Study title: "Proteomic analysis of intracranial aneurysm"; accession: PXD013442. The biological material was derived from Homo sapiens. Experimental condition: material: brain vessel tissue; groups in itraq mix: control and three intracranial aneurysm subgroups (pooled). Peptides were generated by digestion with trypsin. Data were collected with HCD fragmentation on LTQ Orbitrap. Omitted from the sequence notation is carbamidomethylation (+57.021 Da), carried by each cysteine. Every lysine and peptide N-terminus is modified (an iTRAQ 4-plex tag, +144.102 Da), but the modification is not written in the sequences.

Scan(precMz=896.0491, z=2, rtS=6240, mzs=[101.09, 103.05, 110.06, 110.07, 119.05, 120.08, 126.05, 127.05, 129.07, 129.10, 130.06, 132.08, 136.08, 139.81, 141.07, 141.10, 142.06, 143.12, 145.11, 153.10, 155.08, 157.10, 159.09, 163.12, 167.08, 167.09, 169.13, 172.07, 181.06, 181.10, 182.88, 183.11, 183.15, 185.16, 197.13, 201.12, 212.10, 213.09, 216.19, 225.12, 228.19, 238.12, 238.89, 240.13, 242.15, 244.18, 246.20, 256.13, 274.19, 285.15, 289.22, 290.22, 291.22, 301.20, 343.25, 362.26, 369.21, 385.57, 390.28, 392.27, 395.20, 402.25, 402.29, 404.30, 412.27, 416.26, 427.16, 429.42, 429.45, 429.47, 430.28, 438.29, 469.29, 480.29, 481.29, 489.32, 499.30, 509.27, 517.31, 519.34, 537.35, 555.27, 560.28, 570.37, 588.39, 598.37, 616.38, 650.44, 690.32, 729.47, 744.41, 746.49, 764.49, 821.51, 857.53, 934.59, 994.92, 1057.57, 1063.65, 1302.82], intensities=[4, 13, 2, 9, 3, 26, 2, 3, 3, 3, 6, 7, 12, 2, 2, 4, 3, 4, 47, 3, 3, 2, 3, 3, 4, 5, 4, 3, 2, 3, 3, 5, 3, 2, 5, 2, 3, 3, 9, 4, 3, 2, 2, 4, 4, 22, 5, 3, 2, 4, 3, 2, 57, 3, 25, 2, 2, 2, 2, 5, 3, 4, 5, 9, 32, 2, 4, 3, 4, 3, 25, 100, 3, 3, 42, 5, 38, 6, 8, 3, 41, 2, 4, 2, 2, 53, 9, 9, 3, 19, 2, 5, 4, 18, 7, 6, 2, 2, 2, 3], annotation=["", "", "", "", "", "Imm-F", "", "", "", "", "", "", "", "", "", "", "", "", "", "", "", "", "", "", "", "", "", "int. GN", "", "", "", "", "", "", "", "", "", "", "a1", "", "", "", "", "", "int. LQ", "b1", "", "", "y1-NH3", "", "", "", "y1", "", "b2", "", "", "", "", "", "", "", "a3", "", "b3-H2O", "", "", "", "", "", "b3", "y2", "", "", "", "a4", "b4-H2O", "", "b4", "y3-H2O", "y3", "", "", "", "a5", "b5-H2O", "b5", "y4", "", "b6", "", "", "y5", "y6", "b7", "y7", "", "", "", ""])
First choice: VVSSVLQLGNIVFK
Match confidence: 0.99
Alternative assignments: nothing close
Monoisotopic mass: 1790.0909 Da
Intensity explained: 60%
Bonds covered: 13 of 13
Source protein: Myosin-11 (MYH11, P35749)
Protein's organism: Homo sapiens